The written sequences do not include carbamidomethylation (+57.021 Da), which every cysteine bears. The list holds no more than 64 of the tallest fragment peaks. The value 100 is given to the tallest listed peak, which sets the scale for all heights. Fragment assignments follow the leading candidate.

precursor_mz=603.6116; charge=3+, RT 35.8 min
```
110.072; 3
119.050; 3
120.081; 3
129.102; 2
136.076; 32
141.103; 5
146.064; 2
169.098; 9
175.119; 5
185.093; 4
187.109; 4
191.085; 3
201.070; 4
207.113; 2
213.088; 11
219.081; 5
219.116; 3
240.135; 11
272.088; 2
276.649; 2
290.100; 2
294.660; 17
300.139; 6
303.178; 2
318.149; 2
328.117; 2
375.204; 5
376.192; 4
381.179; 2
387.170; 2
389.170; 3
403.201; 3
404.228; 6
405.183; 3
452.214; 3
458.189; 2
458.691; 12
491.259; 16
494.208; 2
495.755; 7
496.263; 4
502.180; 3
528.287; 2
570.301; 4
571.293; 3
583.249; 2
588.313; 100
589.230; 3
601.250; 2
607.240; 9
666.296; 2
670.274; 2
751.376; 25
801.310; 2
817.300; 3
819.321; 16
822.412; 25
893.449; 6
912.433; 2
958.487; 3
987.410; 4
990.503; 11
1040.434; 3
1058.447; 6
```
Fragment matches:
y1: 175.119
y3: 303.178
y4: 404.228
y5: 491.259
y6: 588.313
y6^2: 294.660
y7: 751.376
y7^2: 376.192
y8: 822.412
y9: 893.449
y10: 990.503
y10^2: 495.755
b2: 219.081
b3: 318.149
b4: 405.183
b6: 607.240
b8: 819.321
b10: 987.410
b11: 1058.447
y6-18: 570.301
y8-17^2: 403.201
b2-18: 201.070
b3-18: 300.139
b4-18: 387.170
b6-18: 589.230
b8-18: 801.310
b11-18: 1040.434
a2: 191.085
int PA-28: 141.103
int PA: 169.098
int PS: 185.093
int SV: 187.109
int DP: 213.088
int PAA: 240.135
int SSD-18: 272.088
int SSD: 290.100
int DPD: 328.117
int PDPA: 381.179
int VSSD: 389.170
int PDPAA: 452.214
Imm-Y: 136.076
Proposed sequence: MSVSSDPDPAAYPSTAGR
Confidence: 0.99
Alternatives: none in contention
Formula: C75H117N21O29S; Theoretical neutral mass: 1807.8047 Da; Cleavages seen: 13 of 17; Organism: Homo sapiens; Precursor neutral mass: 1807.813 Da

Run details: Taxon: Homo sapiens. Proteolysis was carried out with trypsin. The data were collected using HCD fragmentation.